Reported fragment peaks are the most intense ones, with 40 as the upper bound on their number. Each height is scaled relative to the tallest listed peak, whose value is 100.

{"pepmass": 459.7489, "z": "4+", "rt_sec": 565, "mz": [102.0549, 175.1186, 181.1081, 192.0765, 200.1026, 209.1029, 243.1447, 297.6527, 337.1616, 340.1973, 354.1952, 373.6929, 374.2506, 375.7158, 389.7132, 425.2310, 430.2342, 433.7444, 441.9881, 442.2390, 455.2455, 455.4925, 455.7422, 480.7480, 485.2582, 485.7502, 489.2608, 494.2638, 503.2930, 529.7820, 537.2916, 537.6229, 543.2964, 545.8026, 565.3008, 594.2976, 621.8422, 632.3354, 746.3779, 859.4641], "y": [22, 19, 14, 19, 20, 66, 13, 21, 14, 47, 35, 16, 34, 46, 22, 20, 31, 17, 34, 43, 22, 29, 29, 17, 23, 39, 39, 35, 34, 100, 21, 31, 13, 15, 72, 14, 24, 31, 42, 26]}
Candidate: AHQKELAAQLNEEAKR
Chance of being right: 99%
Chemical formula: C77H130N26O26; Calculated mass: 1834.9650 Da; Intensity explained: 87%; Bonds covered: 13 of 15; Observed mass: 1834.966 Da
Fragment annotation: imm(E) 102.0549; y1 175.1186; a2 181.1081; int AQ 200.1026; b2 209.1029; y4-H2O++ 243.1447; b5++ 297.6527; b3 337.1616; b6++ 354.1952; y6++ 373.6929; y3 374.2506; b7++ 389.7132; b8++ 425.2310; y7++ 430.2342; y15++++ 441.9881; y15++++ iso1 442.2390; precursor-H2O++++ 455.2455; precursor-NH3++++ 455.4925; precursor-NH3++++ iso1 455.7422; b9-NH3++ 480.7480; y8-H2O++ 485.2582; y8-NH3++ 485.7502; b9++ 489.2608; y8++ 494.2638; y4 503.2930; y9++ 529.7820; b10-NH3++ 537.2916; y14+++ 543.2964; b10++ 545.8026; y10++ 565.3008; b5 594.2976; y11++ 621.8422; y5 632.3354; y6 746.3779; y7 859.4641

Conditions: The sample is from Homo sapiens. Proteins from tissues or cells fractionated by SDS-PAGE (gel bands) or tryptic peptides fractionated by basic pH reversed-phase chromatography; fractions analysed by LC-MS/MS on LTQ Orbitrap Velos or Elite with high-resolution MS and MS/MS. Conditions of this sample: clinical group: histologically normal; time: fetal; material: ovary; extract: basic reversed-phase peptide fractionation; method: basic reversed-phase fractionation, LTQ Orbitrap Velos; fraction: 20. The digestion used trypsin. Fragmentation used: HCD.